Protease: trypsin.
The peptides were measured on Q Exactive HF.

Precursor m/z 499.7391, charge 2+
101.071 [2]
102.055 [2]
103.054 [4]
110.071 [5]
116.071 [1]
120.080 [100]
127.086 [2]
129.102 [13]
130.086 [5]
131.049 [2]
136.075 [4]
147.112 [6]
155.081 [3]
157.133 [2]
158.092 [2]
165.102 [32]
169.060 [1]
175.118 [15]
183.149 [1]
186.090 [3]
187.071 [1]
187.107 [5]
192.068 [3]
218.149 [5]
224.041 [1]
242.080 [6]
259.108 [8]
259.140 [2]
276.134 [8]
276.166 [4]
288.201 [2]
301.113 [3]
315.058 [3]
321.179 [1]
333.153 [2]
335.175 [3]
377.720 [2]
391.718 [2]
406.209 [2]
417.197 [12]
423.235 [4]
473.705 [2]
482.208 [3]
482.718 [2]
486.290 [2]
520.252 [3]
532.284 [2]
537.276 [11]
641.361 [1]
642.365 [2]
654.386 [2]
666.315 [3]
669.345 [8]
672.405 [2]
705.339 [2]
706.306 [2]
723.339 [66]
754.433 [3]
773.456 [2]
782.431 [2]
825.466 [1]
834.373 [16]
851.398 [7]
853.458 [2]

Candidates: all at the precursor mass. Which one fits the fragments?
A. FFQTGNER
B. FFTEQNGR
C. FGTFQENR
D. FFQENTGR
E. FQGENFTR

Chosen: E (FQGENFTR).

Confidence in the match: 0.99
Peaks accounted for: 101.071 [Imm-Q], 102.055 [Imm-E], 120.080 [Imm-F], 158.092 [y1-NH3], 169.060 [internal GE-H2O], 175.118 [y1], 187.071 [internal GE], 259.108 [b2-NH3], 259.140 [y2-NH3], 276.134 [b2], 276.166 [y2], 301.113 [internal GEN], 333.153 [b3], 406.209 [y3-NH3], 417.197 [y7-H2O²⁺], 423.235 [y3], 520.252 [y4-NH3], 537.276 [y4], 666.315 [y5], 723.339 [y6], 834.373 [y7-NH3], 851.398 [y7]